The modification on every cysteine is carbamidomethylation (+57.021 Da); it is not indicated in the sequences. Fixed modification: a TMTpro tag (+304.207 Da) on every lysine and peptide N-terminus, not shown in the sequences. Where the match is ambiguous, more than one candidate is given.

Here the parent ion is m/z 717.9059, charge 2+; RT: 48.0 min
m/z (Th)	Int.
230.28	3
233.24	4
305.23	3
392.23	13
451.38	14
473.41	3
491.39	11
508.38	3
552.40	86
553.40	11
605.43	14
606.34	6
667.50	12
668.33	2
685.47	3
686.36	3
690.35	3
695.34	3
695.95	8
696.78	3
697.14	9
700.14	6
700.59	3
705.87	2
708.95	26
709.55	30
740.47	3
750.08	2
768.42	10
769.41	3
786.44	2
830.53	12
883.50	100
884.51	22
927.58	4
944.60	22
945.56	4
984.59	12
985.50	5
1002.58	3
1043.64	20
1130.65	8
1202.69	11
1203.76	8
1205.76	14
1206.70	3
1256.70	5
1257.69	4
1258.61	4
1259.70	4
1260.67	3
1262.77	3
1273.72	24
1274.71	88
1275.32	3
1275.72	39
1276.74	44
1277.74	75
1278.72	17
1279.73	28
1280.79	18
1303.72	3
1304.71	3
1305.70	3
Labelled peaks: b1 392.23, y1 451.38, b2-H2O 473.41, b2 491.39, y2 552.40, y2 M+1 553.40, b3 605.43, b3 M+1 606.34, y3 667.50, y3 M+1 668.33, parent-H2O 2+ 708.95, a4 740.47, b4 768.42, b4 M+1 769.41, y4 830.53, b5 883.50, b5 M+1 884.51, y5-NH3 927.58, y5 944.60, y5 M+1 945.56, b6 984.59, b6 M+1 985.50, y6 1043.64
ID: SVNYDTK
Match probability: 99%
PTMs: only the fixed ones
Explained intensity: 45%
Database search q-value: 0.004
From protein: Lysosome-associated membrane glycoprotein 1 (LAMP1, P11279)
Position in protein: 51-57
Precursor neutral mass: 1433.797 Da
Cleavage: one end was not made by the enzyme
Order not shown by the fragments: none

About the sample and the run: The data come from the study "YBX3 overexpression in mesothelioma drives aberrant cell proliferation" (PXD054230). Sample organism: Homo sapiens. The sample: material: cultured cells; extract: OOPS interface (RNA-bound proteins); mixed conditions: mesothelioma patient-derived cell lines 7T, 8T, 13T and healthy primary control cells. The peptides result from digestion with trypsin. Note that the data were acquired on Orbitrap Fusion Lumos with CID fragmentation. Fragment masses are of low resolution, good to about 0.5 m/z.